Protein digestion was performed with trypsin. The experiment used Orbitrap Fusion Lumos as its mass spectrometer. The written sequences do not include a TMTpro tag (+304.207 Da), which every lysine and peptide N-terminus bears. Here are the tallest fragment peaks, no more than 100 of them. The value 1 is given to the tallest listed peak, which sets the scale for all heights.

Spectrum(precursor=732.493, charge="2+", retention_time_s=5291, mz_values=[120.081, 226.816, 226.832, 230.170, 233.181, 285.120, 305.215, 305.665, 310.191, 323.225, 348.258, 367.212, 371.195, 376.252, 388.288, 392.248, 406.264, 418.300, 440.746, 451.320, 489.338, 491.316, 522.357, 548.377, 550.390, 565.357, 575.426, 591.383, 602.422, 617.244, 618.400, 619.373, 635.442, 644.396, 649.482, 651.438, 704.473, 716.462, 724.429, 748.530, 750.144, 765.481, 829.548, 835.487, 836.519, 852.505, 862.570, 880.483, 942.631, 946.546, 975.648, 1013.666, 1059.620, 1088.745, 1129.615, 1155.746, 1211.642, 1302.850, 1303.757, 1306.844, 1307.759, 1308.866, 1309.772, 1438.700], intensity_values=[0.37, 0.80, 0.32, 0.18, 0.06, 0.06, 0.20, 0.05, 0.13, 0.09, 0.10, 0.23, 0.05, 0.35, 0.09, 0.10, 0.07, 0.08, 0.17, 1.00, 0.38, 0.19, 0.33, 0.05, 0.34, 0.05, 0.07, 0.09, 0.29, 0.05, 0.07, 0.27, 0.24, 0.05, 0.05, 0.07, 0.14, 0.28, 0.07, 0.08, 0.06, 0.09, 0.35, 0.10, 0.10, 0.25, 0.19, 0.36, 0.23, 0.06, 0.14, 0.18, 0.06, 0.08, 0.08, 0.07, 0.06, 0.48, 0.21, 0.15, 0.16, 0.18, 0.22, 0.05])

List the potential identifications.
ALLNLLAK, secure, 99%

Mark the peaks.
305.215 (whole tag); 348.258 (a1); 376.252 (b1); 451.320 (y1); 489.338 (b2); 522.357 (y2); 602.422 (b3); 635.442 (y3); 716.462 (b4); 748.530 (y4); 829.548 (b5); 862.570 (y5); 942.631 (b6); 975.648 (y6); 1013.666 (b7); 1088.745 (y7)

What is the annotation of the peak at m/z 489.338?
The peak at m/z 489.338 belongs to b2, i.e. the first 2 residues (AL), charge 1+.

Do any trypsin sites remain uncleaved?
None were missed.

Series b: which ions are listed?
b1, b2, b3, b4, b5, b6 and b7.

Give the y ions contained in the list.
y1, y2, y3, y4, y5, y6 and y7.